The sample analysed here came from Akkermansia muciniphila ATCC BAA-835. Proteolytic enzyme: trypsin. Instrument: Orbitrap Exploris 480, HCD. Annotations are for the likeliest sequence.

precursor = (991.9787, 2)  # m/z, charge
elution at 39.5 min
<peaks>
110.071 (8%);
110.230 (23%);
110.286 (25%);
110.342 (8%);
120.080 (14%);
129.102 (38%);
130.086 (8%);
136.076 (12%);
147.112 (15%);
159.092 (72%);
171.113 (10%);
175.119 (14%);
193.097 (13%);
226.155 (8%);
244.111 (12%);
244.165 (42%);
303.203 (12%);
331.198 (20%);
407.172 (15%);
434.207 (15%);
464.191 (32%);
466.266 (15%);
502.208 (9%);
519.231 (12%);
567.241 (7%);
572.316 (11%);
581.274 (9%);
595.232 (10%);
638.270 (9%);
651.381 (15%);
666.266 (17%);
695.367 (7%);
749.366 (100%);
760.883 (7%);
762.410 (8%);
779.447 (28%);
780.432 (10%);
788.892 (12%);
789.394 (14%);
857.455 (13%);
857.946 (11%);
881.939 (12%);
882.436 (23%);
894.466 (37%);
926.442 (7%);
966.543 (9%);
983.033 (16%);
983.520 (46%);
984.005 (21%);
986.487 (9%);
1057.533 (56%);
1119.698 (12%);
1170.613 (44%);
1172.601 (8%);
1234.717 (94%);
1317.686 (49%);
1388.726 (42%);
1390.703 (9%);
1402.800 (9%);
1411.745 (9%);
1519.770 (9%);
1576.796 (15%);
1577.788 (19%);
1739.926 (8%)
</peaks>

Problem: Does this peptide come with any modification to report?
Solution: Negative.

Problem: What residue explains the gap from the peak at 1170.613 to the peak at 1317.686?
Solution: Here the gap is 147.073, a match for phenylalanine (F) with its residue mass of 147.068.

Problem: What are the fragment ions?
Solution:
120.08 imm F
129.10 y1-H2O
130.09 y1-NH3
136.08 imm Y
147.11 y1
159.09 imm W
193.10 a2
303.20 y3
407.17 b3
464.19 b4
466.27 y4
567.24 a5
595.23 b5
651.38 y6
666.27 b6
762.41 y7-NH3
779.45 y7
788.89 y14++
789.39 y14++ isotope
881.94 y15++
882.44 y15++ isotope
894.47 y8
1057.53 y9
1170.61 y10
1317.69 y11
1388.73 y12
1519.77 y13
1576.80 y14
1577.79 y14 isotope

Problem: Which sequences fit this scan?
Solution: GYWGMAFLYDQGKYGVK (confidence 99%)
Probably mixed in: VAVPLRELLQDPAFCSPK [z=2] - b2 171.11, y2 244.17, y3 331.20, y4 434.21, y5 581.27, y7 749.37, b11 1234.72, b13 1402.80, b16 1739.93